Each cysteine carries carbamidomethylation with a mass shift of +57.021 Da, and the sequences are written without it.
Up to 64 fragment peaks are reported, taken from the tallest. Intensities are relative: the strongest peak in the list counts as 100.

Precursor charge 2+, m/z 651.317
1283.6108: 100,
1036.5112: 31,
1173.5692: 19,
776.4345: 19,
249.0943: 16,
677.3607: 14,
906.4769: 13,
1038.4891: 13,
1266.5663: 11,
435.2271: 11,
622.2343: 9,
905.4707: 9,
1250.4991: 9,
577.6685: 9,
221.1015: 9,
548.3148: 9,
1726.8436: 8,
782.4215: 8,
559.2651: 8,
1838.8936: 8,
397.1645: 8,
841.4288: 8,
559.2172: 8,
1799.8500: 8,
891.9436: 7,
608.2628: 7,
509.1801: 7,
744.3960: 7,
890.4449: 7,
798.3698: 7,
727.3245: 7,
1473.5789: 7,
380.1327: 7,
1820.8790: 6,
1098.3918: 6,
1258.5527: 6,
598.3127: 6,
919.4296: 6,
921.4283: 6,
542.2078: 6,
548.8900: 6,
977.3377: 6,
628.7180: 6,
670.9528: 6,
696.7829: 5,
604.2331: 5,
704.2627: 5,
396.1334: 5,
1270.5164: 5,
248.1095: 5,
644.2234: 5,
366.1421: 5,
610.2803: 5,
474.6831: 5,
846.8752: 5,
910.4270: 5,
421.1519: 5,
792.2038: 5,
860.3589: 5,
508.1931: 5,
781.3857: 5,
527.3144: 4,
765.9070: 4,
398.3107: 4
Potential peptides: {"QHMEVELPYR": "firm"}
Elemental formula: C57H88N16O17S | Calculated monoisotopic mass: 1300.6234 Da | Bonds covered: 6 of 9 | Protein: Sphingosine-1-phosphate phosphatase 1 (Sgpp1, Q9JI99) | Protein positions: 396-405 | Precursor neutral mass: 1300.619 Da | Order not shown by the fragments: L7-R10
Labelled peaks: 1036.5112 y8; 1173.5692 y9; 776.4345 y6; 249.0943 b2-NH3; 677.3607 y5; 905.4707 y7; 548.3148 y4; 397.1645 b3; 509.1801 b4-NH3; 508.1931 b4-H2O

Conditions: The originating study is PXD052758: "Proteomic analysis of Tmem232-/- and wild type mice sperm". Material from Mus musculus was analysed. The sample: material: sperm from caudal epididymis; time: 8 weeks old; multiplexed genotypes: Tmem232 knockout and wild type. The sample was digested using trypsin. Instrument used: timsTOF Pro. Fragment m/z values are singly charged equivalents where a charge could be assigned, and as recorded otherwise.